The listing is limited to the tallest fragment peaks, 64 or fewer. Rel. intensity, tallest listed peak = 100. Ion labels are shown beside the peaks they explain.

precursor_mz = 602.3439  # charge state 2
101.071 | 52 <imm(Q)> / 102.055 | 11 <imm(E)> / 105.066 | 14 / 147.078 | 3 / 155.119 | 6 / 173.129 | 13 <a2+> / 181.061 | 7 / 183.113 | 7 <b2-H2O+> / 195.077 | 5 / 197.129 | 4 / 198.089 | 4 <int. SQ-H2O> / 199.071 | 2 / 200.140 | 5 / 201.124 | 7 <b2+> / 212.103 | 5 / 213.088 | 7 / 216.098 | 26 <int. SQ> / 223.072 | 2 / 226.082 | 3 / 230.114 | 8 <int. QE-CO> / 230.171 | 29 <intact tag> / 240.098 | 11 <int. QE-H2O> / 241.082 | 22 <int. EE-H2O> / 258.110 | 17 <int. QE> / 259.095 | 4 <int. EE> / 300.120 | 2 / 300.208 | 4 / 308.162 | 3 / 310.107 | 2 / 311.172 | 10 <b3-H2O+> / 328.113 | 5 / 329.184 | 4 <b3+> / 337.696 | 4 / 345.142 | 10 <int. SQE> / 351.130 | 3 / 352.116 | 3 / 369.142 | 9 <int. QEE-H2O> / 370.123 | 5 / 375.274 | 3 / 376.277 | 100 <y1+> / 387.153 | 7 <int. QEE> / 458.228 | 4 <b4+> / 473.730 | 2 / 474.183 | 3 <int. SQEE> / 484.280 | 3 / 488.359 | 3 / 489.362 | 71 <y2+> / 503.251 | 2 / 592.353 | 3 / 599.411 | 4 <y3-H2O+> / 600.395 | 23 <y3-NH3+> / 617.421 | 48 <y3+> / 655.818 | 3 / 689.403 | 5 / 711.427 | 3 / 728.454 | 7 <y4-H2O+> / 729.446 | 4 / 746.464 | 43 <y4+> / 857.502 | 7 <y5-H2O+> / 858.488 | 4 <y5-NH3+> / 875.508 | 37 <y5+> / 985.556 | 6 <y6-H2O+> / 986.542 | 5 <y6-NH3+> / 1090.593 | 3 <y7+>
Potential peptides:
1. LSQEEQLK(+229.16) (confidence 0.99)
Theoretical neutral mass: 1202.6710 Da | Mass error: +1.9 ppm | Explained intensity: 83% | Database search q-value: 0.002 | Measured neutral mass: 1202.673 Da | Order not shown by the fragments: none

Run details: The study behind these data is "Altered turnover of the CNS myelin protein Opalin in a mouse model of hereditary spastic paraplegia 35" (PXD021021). Biological source: Mus musculus. Sample details: material: brain myelin; mixed conditions: wild type and FA2H knockout at 6, 13 and 17 months. Digestion protease: trypsin. Mass spectrometer: LTQ Orbitrap Velos. The peak lists were processed by MaxQuant, which moves fragments of known charge to their 1+ m/z.